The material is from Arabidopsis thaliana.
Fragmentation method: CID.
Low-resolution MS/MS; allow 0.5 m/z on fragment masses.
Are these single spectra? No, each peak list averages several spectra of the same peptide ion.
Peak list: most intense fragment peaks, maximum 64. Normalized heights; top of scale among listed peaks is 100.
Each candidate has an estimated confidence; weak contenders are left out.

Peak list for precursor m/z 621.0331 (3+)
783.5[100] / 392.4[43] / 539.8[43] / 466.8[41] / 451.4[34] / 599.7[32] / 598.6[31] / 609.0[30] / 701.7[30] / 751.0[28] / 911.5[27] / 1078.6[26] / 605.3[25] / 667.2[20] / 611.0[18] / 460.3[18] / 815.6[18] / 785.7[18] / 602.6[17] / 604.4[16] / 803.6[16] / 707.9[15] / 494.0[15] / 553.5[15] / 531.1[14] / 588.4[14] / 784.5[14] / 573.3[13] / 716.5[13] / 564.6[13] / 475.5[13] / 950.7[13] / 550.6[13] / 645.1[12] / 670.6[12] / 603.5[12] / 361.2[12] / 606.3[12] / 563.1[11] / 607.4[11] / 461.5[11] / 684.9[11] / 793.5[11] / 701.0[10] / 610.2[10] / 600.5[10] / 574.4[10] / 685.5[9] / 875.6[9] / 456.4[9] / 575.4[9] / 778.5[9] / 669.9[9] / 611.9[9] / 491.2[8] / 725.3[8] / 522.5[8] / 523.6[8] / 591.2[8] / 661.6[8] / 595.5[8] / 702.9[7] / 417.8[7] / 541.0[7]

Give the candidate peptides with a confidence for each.
(itraq8)-LGIQSFQPILVEGR [very high, 99%]

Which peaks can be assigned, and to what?
361.2: y3, 392.4: y7(2+), 456.4: y8(2+), 460.3: y4, 539.8: b7(2+), 573.3: y5 or y10(2+), 588.4: b3, 645.1: b9(2+), 701.7: b10(2+), 716.5: b4, 751.0: b11(2+), 783.5: y7, 784.5: y7 M+1, 803.6: b5, 815.6: b12(2+), 911.5: y8, 1078.6: b7

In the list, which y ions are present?
y3, y4, y7 and y8.

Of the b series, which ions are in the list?
b3, b4, b5, b7, b9, b10, b11 and b12.

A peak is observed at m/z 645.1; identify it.
Ion: b9(2+). m/z: 645.1. Corresponds to the first 9 residues (LGIQSFQPI), charge 2+.

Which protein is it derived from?
DNA-directed RNA polymerase subunit beta' (rpoC1, P56763), residues 461 to 474.